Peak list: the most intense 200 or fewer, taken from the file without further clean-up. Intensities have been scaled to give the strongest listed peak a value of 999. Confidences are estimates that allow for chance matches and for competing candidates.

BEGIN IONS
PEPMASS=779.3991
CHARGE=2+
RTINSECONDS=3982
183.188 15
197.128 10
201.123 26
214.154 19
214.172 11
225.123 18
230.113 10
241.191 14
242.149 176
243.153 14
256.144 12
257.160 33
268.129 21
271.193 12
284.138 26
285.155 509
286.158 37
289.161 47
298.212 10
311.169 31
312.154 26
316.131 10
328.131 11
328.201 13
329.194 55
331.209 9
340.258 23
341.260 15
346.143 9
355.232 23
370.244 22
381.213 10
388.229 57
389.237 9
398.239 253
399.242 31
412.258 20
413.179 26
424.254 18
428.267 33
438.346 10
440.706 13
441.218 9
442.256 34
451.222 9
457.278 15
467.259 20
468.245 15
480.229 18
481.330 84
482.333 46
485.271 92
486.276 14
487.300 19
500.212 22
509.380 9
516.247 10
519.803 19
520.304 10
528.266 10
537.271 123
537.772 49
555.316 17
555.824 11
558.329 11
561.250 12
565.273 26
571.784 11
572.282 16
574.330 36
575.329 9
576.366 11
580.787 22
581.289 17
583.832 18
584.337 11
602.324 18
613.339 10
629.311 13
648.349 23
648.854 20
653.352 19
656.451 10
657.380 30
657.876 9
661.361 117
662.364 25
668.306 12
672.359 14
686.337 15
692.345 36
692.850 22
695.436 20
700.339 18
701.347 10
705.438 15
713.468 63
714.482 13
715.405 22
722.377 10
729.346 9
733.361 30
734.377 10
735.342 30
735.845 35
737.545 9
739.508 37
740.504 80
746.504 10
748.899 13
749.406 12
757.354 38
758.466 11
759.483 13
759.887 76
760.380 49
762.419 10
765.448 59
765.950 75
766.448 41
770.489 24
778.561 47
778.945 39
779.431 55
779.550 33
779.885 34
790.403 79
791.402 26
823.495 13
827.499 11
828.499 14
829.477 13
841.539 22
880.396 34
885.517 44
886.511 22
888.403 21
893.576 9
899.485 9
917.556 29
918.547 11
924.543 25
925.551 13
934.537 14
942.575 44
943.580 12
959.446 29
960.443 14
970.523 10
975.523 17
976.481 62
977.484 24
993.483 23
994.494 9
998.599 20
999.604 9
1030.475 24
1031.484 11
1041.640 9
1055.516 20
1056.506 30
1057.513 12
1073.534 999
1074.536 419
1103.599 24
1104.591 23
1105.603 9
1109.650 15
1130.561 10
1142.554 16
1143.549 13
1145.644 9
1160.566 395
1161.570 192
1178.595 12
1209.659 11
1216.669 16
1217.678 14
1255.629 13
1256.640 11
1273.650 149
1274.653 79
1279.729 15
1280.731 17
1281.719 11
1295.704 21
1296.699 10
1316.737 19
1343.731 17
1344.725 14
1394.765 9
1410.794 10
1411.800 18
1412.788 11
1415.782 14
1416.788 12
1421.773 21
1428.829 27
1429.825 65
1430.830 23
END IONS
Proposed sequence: [Carbamyl]-LQLSPWESSVVNR (0.99)
Elemental formula: C68H108N20O22; Theoretical neutral mass: 1556.7947 Da; Precursor mass error: -7.1 ppm; Bond coverage: 10 of 12; Protein's organism: Homo sapiens; Precursor neutral mass: 1556.784 Da; Stretches of unproven order: L1-Q2, N12-R13
Interpreted peaks:
m/z 201.123: internal LS
m/z 214.154: internal QL-28
m/z 242.149: internal QL
m/z 243.153: internal QL 13C
m/z 256.144: internal PW-28
m/z 257.160: a2
m/z 268.129: b2-17
m/z 284.138: internal PW
m/z 285.155: b2
m/z 286.158: b2 13C
m/z 289.161: y2
m/z 316.131: internal WE
m/z 370.244: a3
m/z 381.213: b3-17
m/z 388.229: y3
m/z 398.239: b3
m/z 399.242: b3 13C
m/z 413.179: internal PWE
m/z 457.278: a4
m/z 467.259: b4-18
m/z 468.245: b4-17
m/z 480.229: y8-17^2
m/z 485.271: b4
m/z 486.276: b4 13C
m/z 487.300: y4
m/z 500.212: internal SPWE
m/z 528.266: y9-18^2
m/z 537.271: y9^2
m/z 537.772: y9^2 13C
m/z 571.784: y10-18^2
m/z 572.282: y10-18^2 13C
m/z 574.330: y5
m/z 575.329: y5 13C
m/z 580.787: y10^2
m/z 581.289: y10^2 13C
m/z 661.361: y6
m/z 662.364: y6 13C
m/z 790.403: y7
m/z 791.402: y7 13C
m/z 976.481: y8
m/z 977.484: y8 13C
m/z 1055.516: y9-18
m/z 1056.506: y9-17
m/z 1057.513: y9-17 13C
m/z 1073.534: y9
m/z 1074.536: y9 13C
m/z 1142.554: y10-18
m/z 1143.549: y10-18 13C
m/z 1160.566: y10
m/z 1161.570: y10 13C
m/z 1255.629: y11-18
m/z 1256.640: y11-18 13C
m/z 1273.650: y11
m/z 1274.653: y11 13C

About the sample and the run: Origin (species): Homo sapiens. Conditions of this sample: strain: BT-474; material: cultured breast cancer cells; extract: full proteome, hydrophilic strong anion exchange fractionation; fraction: 6. enzyme=trypsin. Method used for fragmentation: HCD.